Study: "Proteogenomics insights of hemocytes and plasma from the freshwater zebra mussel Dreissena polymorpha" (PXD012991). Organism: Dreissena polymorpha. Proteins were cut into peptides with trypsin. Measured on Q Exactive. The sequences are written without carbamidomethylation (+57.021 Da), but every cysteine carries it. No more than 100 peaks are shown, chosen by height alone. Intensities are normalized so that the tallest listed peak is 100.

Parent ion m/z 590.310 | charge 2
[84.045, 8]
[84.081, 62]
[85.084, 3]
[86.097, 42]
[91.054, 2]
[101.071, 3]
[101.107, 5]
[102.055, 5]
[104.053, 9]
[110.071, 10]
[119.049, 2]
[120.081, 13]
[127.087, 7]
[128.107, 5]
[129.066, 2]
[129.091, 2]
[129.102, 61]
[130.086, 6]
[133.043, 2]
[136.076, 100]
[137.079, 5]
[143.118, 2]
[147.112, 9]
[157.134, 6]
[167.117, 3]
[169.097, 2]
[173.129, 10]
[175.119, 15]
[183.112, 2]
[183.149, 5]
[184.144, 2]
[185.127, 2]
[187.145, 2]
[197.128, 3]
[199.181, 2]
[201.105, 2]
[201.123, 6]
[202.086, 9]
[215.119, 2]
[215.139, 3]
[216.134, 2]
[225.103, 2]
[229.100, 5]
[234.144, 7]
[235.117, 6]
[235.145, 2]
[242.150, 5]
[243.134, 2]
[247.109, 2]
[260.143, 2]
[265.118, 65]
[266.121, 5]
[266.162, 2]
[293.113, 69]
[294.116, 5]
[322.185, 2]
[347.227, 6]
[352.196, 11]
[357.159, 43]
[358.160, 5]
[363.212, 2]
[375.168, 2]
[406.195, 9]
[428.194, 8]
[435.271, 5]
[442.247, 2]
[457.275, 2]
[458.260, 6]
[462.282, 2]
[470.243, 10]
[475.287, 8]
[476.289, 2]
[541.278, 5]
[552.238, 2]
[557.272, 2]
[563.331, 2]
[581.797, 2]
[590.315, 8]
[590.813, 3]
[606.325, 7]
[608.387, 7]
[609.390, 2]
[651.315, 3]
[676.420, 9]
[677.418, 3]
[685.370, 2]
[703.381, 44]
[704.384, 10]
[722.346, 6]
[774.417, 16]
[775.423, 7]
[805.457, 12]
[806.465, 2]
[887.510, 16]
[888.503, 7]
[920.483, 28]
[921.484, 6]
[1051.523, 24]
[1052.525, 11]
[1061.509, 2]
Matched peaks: y1 +K 147.112, y2 +S 234.144, y3 +I 347.227, y4 +Q 475.287, y5 +M 606.325, y6 +P 703.381, y6(2+) 352.196, y7 +A 774.417, y8 +L 887.510, b2 +YE 293.113, b3 +L 406.195, y1-H2O 129.102, y1-NH3 130.086, y2-H2O 216.134, y4-H2O 457.275, y4-NH3 458.260, y6-H2O 685.370, a2 265.118, precursor-NH3(2+) 581.797, internal LA-CO 157.134, internal AP 169.097, internal IS-CO 173.129, internal IS-H2O 183.112, internal LA 185.127, internal PM-CO 201.105, internal IS 201.123, internal EL-CO 215.139, internal PM 229.100, internal QI 242.150, internal EL 243.134, internal PMQ 357.159, internal APMQ 428.194, internal PMQI 470.243, internal PMQIS 557.272, E-H2O immonium 84.045, K-NH3 immonium 84.081, L/I immonium 86.097, Q immonium 101.071, K immonium 101.107, E immonium 102.055, M immonium 104.053, Y immonium 136.076, K-NH3 immonium M+1 85.084, Y immonium M+1 137.079, y2 M+1 235.145, a2 M+1 266.121, b2 M+1 294.116, internal PMQ M+1 358.160, y4 M+1 476.289, y6 M+1 704.384, y7 M+1 775.423
Match: YELAPMQISK - secure
PTMs: none
Formula: C53H86N12O16S
Calculated monoisotopic mass: 1178.6005 Da
Bond coverage: 8 of 9
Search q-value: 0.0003
Protein's organism: Dreissena polymorpha
Observed mass: 1178.605 Da